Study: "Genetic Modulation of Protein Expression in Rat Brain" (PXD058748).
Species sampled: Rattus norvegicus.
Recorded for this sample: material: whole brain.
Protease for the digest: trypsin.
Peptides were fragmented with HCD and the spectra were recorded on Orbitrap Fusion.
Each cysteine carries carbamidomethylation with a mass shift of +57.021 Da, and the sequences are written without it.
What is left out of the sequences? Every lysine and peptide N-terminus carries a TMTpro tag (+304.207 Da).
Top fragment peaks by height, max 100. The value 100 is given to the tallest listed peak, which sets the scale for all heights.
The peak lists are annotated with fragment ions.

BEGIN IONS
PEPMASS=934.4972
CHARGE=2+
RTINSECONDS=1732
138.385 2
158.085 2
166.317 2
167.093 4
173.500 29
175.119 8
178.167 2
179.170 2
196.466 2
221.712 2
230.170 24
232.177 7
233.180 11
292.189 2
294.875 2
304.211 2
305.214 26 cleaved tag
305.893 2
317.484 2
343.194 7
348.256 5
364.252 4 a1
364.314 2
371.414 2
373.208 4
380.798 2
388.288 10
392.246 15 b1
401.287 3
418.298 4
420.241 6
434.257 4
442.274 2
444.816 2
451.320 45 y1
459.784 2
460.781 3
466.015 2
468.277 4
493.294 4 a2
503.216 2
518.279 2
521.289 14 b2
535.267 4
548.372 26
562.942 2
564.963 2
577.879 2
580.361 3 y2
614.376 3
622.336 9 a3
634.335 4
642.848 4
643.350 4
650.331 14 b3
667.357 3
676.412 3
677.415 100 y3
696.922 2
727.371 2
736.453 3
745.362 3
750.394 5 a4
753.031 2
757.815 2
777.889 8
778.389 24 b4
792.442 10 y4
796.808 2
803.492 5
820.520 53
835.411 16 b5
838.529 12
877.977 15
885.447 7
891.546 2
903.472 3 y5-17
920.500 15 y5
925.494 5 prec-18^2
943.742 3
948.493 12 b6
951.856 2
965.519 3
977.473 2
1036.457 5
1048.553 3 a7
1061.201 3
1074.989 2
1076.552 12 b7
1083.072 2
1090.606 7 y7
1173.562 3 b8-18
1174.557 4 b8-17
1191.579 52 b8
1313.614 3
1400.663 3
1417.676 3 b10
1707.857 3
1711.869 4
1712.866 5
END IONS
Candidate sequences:
1) SEEQGLQDPEK | secure
Mods: only the fixed ones | Chemical formula: C67[13C]14H132N16[15N]4O29 | Calculated mass: 1866.9820 Da | Explained intensity: 51% | Backbone bonds with an ion: 10 of 10 | Precursor neutral mass: 1866.980 Da | Order not shown by the fragments: none